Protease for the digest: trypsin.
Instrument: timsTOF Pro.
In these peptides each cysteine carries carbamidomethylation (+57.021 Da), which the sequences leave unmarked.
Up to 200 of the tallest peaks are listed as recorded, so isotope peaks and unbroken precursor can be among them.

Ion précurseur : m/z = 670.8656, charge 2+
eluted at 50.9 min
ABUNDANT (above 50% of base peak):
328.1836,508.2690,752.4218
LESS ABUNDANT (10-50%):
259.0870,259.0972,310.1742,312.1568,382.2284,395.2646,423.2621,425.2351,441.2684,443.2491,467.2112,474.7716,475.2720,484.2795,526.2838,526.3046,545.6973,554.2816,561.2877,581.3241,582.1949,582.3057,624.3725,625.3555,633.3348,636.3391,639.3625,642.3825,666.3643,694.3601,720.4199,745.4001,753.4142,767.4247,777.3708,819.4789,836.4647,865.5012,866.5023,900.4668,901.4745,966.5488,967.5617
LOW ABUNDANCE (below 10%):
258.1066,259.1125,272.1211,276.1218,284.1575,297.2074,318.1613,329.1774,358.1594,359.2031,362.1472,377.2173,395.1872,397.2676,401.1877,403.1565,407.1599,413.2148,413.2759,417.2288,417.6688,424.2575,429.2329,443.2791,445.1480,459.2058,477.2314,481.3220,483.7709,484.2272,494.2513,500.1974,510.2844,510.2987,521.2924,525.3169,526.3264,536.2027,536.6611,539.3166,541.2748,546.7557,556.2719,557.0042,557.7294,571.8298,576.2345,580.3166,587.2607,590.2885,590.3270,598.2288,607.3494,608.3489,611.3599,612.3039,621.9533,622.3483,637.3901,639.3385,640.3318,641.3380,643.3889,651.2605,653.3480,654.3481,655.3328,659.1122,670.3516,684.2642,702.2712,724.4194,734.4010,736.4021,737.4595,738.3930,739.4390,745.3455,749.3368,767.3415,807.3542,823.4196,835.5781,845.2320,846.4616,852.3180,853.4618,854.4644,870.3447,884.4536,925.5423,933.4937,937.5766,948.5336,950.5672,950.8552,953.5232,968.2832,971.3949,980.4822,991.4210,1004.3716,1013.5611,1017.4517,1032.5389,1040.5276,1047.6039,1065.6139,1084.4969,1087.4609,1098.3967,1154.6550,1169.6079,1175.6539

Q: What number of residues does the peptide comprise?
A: Peptide length = 12 residues.

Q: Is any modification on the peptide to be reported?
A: Modifications to report: none.

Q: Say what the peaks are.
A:
y2-H2O	258.1066
y2-NH3	259.0972
y2	276.1218
b3-H2O	310.1742
int PDV	312.1568
b3	328.1836
y3-NH3	358.1594
a4	413.2759
b4-H2O	423.2621
int DVIT	429.2329
b4	441.2684
y4-NH3	459.2058
int PDVIT	526.2838
a6	625.3555
b6	653.3480
a7	724.4194
b7-H2O	734.4010
b7	752.4218
b8	865.5012
b8 M+1	866.5023
y8	900.4668
y8 M+1	901.4745
b9-H2O	948.5336
b9	966.5488
y9	1013.5611
b10-H2O	1047.6039
b10	1065.6139
b11-H2O	1175.6539

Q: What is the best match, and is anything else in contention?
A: EVVIPDVITVQE
Probability: 0.99

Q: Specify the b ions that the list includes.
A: b3, b4, b6, b7, b8, b9 and b10.

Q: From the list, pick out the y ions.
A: y2, y8 and y9.

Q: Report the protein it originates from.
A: Translation initiation factor IF-2 (infB, Q9AC25), residues 425 to 436.

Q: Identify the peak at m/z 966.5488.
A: That peak, m/z 966.5488, is b9: the first 9 residues (EVVIPDVIT), charge 1+.